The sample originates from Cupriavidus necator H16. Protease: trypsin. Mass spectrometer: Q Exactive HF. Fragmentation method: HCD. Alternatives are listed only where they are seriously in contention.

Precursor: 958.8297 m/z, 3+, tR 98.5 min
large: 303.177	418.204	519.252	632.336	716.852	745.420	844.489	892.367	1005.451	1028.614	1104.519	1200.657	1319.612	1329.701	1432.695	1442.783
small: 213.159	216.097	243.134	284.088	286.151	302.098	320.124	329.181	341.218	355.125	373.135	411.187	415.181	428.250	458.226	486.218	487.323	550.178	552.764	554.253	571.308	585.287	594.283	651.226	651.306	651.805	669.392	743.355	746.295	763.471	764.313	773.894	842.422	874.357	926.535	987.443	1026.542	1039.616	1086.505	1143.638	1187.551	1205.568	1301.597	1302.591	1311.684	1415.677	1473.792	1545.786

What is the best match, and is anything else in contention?
FGDN[+0.9840]DTLGALVTNLIEGDALVILTDQR
Conf.: fairly high, 95%

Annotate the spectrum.
mz,ion
745.420,y6
844.489,y7
303.177,y2
632.336,y5
1329.701,y12
519.252,y4
1200.657,y11
1432.695,b14
1104.519,b11
1005.451,b10
1319.612,b13
1028.614,y9
418.204,y3
1442.783,y13
892.367,b9
1143.638,y10
1545.786,b15
764.313,b7
284.088,int. EGD-H2O
216.097,int. TN
329.181,int. TNL
415.181,int. IEGD
1415.677,b14-NH3
550.178,b5
1187.551,b12-H2O
1205.568,b12
373.135,int. EGDA
302.098,int. EGD
1311.684,y12-H2O
874.357,b9-H2O
987.443,b10-H2O
1302.591,b13-NH3
341.218,int. NLI
1086.505,b11-H2O
746.295,b7-H2O
651.226,b6
243.134,int. IE
1301.597,b13-H2O
286.151,y2-NH3
428.250,int. LVTN
458.226,int. LTDQ
320.124,b3
213.159,int. LV

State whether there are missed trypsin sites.
It has none.

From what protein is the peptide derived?
Glutamate 5-kinase (proB, Q0K6P7), residues 150 to 176.

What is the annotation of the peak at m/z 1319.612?
Ion b13 is the peak at m/z 1319.612: the first 13 residues (FGDNDTLGALVTN), charge 1+.

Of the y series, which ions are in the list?
y2, y3, y4, y5, y6, y7, y9, y10, y11, y12 and y13.